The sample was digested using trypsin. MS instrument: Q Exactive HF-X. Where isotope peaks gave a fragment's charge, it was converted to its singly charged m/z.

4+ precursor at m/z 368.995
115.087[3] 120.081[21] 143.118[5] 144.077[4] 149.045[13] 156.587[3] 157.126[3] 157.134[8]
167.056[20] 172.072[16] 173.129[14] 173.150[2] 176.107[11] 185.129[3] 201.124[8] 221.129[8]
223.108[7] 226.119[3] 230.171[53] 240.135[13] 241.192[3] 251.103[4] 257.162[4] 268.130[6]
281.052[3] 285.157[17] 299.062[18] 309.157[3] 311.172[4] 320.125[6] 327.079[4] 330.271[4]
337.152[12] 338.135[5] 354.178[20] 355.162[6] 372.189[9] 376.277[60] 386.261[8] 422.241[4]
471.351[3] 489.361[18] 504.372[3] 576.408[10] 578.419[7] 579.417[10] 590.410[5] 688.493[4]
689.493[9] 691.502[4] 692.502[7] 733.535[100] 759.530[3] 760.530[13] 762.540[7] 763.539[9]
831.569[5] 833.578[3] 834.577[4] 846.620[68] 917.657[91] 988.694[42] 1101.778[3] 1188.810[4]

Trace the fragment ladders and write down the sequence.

Neutral mass 1471.951 Da (precursor m/z 368.995, 4+).

Starting from water plus a proton (19.018), the y series reads from the C-terminus:
y1 376.277: +357.259 = K(+229.16)
y2 733.535: +357.258 = K(+229.16)
y3 846.620: +113.085 = L/I
y4 917.657: +71.037 = A
y5 988.694: +71.037 = A
y6 1101.778: +113.084 = L/I
y7 1188.810: +87.032 = S
Remainder from the last y ion to MH+: 284.15 = a gap consistent with Q + R

b ladder (N-terminus first), start = proton (1.007):
b2 172.072: +171.065 = a gap consistent with G + N
b3 285.157: +113.085 = L/I
b4 372.189: +87.032 = S

Result: {171.065}LSLAALK[TMT6plex]K[TMT6plex], incomplete where a mass is shown. L stands for leucine or isoleucine, which have the same mass.

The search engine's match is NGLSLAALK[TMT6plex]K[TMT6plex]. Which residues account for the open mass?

171.065 Da is NG, whose residues add up to 171.064.
Peptide mass: 1471.949 Da (calculated).

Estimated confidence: firm
Assignments: 144.08 [a2], 157.13 [internal-LA-28], 172.07 [b2], 173.13 [internal-LS-28], 185.13 [internal-LA], 201.12 [internal-LS], 230.17 [tag ion], 257.16 [a3], 268.13 [b3-17], 285.16 [b3], 354.18 [b4-18], 355.16 [b4-17], 372.19 [b4], 376.28 [y1], 471.35 [internal-LK[TMT6plex]], 733.54 [y2], 846.62 [y3], 917.66 [y4], 988.69 [y5], 1101.78 [y6], 1188.81 [y7]